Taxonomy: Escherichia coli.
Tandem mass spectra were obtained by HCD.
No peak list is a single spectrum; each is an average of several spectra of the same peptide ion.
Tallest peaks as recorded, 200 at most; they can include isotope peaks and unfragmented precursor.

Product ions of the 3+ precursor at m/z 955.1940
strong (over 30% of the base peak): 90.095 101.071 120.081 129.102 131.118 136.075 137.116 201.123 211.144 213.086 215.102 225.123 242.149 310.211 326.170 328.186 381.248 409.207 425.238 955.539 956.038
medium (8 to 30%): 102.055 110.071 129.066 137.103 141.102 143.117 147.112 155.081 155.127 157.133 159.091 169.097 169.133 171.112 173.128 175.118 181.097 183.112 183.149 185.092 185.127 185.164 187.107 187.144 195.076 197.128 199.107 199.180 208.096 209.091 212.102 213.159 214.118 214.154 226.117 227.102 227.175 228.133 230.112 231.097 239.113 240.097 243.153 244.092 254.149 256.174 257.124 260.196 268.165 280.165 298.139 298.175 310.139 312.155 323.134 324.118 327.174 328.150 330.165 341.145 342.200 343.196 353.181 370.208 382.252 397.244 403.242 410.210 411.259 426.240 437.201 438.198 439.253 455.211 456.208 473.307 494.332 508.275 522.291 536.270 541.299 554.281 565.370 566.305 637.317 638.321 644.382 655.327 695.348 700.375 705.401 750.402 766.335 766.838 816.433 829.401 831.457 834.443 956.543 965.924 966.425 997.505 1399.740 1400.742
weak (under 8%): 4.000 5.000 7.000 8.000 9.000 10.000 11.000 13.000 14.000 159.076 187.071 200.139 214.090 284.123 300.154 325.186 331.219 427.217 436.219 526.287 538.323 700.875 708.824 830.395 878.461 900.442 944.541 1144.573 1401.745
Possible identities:
1) LQQPDIVETLITLPETQLK[Label:13C(6)15N(2)]EYFTK[Label:13C(6)15N(2)] (0.90)
Mods: a heavy SILAC label on K19 and a heavy SILAC label on K24 | Chemical formula: C119[13C]12H211N25[15N]4O41 | Theoretical neutral mass: 2862.5601 Da | Share of listed intensity explained: 18% | Backbone bonds with an ion: 9 of 23 | From protein: PTS system galactitol-specific EIIA component (gatA, P69828) | Position in protein: 120-143 | Stretches of unproven order: L1-Q2, P4-L13, P14-Q17, K19-E20
Marked peaks: 101.071 Imm-Q; 102.055 Imm-E; 136.075 Imm-Y; 137.116 y1-H2O; 155.127 y1; 214.154 a2; 225.123 b2-NH3; 242.149 b2; 243.153 b2 isotope; 256.174 y2; 353.181 b3-NH3; 370.208 b3; 403.242 y3; 566.305 y4; 700.375 y11 2+; 700.875 y11 2+ isotope; 831.457 y6; 944.541 y7; 1399.740 y11; 1400.742 y11 isotope; 1401.745 y11 2nd isotope